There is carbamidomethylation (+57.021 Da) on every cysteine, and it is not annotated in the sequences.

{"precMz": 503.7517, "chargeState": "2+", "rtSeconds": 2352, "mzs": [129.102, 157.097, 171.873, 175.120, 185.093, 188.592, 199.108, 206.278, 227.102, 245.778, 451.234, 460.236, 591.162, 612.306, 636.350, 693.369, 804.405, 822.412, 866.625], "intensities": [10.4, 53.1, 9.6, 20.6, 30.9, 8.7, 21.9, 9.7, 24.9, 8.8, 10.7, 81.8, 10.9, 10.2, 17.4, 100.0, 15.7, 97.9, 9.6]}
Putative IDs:
- SPEGSQFVR (0.99)
Chemical formula: C43H67N13O15 | Share of listed intensity explained: 86% | Bond coverage: 5 of 8 | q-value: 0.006 | Order taken from the database: S5-V8
What each peak is:
175.120: y1
636.350: y5
693.369: y6
822.412: y7
460.236: y8^2
185.093: b2
804.405: y7-H2O
451.234: y8-H2O^2
157.097: a2
199.108: PE-CO internal
227.102: PE internal

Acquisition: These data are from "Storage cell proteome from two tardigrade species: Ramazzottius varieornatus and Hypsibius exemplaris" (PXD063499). Species in the dataset: Ramazzottius varieornatus and Hypsibius exemplaris. Two tardigrade species with different desiccation tolerance were compared by proteomics of their isolated storage cells, aiming to identify protein differences that could explain the tolerance disparity. Storage cells were isolated from starved adult animals of each species. The sample: material: storage cells; treatment: starved 48 h. Protein digestion was performed with trypsin. Spectra from Orbitrap Exploris 480, fragmentation method HCD.